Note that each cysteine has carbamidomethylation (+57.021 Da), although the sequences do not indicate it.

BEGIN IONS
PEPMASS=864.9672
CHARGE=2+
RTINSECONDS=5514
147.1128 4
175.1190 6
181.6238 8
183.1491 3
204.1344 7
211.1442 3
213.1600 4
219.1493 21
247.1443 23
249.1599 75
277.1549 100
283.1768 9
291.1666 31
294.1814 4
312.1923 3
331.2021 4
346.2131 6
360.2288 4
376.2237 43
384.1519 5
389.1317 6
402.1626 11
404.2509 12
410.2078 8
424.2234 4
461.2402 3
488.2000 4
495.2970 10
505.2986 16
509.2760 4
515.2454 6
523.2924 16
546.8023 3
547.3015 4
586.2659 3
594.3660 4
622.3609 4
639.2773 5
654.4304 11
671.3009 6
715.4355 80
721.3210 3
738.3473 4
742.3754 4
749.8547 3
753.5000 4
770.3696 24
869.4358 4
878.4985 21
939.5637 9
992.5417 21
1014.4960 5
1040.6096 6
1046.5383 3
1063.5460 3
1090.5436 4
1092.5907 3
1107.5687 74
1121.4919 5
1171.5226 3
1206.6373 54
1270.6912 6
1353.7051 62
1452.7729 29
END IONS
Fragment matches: b2 = 277.1549, y7 = 715.4355, a2 = 249.1599, y10 = 1107.5687, y12 = 1353.7051, y11 = 1206.6373, b3 = 376.2237, y3 = 291.1666, y13 = 1452.7729, internal-VF = 247.1443, y9 = 992.5417, internal-VF-CO = 219.1493, y8 = 878.4985, b4 = 523.2924, y5 = 505.2986, y4 = 404.2509, a4 = 495.2970, y2 = 204.1344, internal-VFV = 346.2131, b8 = 1014.4960, y10-NH3 = 1090.5436, b5 = 622.3609, internal-IV = 213.1600, internal-PLT-H2O = 294.1814, internal-IVF = 360.2288, a5 = 594.3660, y1 = 147.1128, internal-PLT = 312.1923, internal-PL-CO = 183.1491, internal-PL = 211.1442, internal-VFVD = 461.2402
Ranking:
1. YIVFVDNYPLTISGK (confidence 99%)
Elemental formula: C83H125N17O23; Calculated monoisotopic mass: 1727.9134 Da; Bond coverage: 12 of 14; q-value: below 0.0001; Measured neutral mass: 1727.920 Da; Residues the ladder does not order: Y1-I2, P9-L10

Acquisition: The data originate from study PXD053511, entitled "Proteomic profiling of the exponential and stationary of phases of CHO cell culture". The sample material stems from Cricetulus griseus. Sample details: strain: CHO-K1GS (non-antibody producing); material: cell pellet; medium: CD FortiCHO with 4 mM L-glutamine; treatment: cycloheximide before harvest; dose: 100 µg/ml for 5 min; time: 96 h (exponential phase). The digestion used trypsin. The spectra come from Orbitrap Eclipse, and fragmentation was by HCD.